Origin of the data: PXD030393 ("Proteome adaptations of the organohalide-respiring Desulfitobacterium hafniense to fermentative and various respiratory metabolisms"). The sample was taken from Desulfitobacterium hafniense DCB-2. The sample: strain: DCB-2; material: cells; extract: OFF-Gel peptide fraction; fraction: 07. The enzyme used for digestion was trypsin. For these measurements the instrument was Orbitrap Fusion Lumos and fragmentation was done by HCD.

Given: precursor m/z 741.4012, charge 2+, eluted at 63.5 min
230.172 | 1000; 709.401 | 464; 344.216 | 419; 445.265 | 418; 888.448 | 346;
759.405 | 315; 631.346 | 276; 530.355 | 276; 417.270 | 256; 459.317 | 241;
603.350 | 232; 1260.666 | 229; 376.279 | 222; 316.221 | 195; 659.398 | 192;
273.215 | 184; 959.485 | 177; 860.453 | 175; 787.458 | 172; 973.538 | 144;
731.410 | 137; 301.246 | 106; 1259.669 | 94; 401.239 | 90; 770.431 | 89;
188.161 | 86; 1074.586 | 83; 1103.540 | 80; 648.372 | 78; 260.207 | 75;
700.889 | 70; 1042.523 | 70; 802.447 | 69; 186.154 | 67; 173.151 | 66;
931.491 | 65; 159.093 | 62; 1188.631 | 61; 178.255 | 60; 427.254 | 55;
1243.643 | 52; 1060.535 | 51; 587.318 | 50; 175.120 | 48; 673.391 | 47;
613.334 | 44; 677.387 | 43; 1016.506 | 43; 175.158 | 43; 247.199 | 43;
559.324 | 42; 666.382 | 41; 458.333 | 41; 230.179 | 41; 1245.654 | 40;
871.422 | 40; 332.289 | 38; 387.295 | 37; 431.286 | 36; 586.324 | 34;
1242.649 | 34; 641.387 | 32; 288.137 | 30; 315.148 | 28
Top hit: [TMT6plex]-NTWQEAM[Oxidation]K[TMT6plex] (99%)
PTMs: a TMT 6/10/11-plex tag on the N-terminus, oxidation on M7 and a TMT 6/10/11-plex tag on K8; Mass error: +8.7 ppm; Explained intensity: 72%; Bond coverage: 7 of 7; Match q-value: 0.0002; Source protein: Flagellar secretion chaperone FliS (Dhaf_4165, B8FTT1); Position in protein: 113-120; Neutral mass: 1480.788 Da; Residues the ladder does not order: none
Peaks accounted for:
159.093	immonium W
230.172	tag ion
316.221	a1
344.216	b1
376.279	y1
417.270	a2
427.254	b2-H2O
445.265	b2
459.317	y2-CH4SO
530.355	y3-CH4SO
603.350	a3
613.334	b3-H2O
631.346	b3
659.398	y4-CH4SO
709.401	p-CH4SO++
731.410	a4
759.405	b4
787.458	y5-CH4SO
860.453	a5
871.422	b5-NH3
888.448	b5
931.491	a6
959.485	b6
973.538	y6-CH4SO
1042.523	b7-CH4SO
1074.586	y7-CH4SO